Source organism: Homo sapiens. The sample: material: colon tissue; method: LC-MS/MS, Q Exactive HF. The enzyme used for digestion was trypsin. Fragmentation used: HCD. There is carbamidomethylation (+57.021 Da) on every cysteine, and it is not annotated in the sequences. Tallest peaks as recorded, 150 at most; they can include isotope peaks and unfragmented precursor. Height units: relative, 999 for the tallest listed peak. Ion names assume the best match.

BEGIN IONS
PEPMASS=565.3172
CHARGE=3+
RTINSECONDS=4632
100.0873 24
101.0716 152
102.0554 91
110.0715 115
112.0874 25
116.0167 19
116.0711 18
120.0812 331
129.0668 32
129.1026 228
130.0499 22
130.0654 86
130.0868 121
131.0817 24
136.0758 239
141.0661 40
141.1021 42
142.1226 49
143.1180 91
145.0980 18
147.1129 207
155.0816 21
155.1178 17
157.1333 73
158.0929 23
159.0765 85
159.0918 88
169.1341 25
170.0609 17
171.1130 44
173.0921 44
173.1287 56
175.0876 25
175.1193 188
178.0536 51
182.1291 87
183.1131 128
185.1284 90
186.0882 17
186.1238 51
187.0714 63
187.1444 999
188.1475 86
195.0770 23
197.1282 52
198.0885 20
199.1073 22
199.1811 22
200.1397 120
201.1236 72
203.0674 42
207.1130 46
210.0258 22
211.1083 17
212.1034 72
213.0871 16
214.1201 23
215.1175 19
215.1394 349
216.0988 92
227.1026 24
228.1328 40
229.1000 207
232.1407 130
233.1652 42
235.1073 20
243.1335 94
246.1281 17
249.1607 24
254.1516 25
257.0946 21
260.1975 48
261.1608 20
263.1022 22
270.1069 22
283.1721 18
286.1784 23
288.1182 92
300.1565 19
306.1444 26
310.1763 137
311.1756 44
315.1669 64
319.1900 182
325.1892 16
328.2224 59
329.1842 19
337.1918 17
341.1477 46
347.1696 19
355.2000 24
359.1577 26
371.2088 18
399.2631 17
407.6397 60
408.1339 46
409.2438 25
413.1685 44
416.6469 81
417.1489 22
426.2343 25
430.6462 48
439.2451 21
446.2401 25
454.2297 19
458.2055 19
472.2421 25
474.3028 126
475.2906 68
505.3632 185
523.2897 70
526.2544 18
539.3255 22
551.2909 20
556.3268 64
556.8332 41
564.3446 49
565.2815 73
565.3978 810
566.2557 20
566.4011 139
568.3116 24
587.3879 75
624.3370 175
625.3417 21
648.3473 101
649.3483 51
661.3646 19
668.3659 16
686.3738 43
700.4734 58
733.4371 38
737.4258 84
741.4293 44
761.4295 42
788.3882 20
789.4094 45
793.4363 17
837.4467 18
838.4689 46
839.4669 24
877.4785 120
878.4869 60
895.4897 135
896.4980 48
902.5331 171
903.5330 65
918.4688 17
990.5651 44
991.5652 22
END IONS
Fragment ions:
a2	187.14
b2	215.14
Y immonium	136.08
y1-H2O	129.10
y1	147.11
y5	624.34
y2	310.18
y8	895.49
y1-NH3	130.09
y8-H2O	877.48
y12^2	648.35
int(TGE)	288.12
E immonium	102.06
a2 isotope	188.15
y6	737.43
y4	523.29
int(TNV)	315.17
y8-H2O isotope	878.49
b3	328.22
b2-H2O	197.13
y8 isotope	896.50
y7	838.47
y9-H2O	990.57
b7	686.37
int(ATGE)	359.16
y3	409.24
y7 isotope	839.47
int(LAT)	286.18
y9-H2O isotope	991.57
b6-H2O	539.33
int(TGE-H2O)	270.11
y8-H2O^2	439.25
y5 isotope	625.34
int(LTN)	329.18
int(GEL)	300.16
b4	399.26
b7-H2O	668.37
Candidate: TILATGELGTLTNVYK
ID confidence: confident
Monoisotopic mass: 1692.9298 Da
Mass error: -0.0 ppm
Species: Homo sapiens
Stretches of unproven order: T1-I2, T5-E7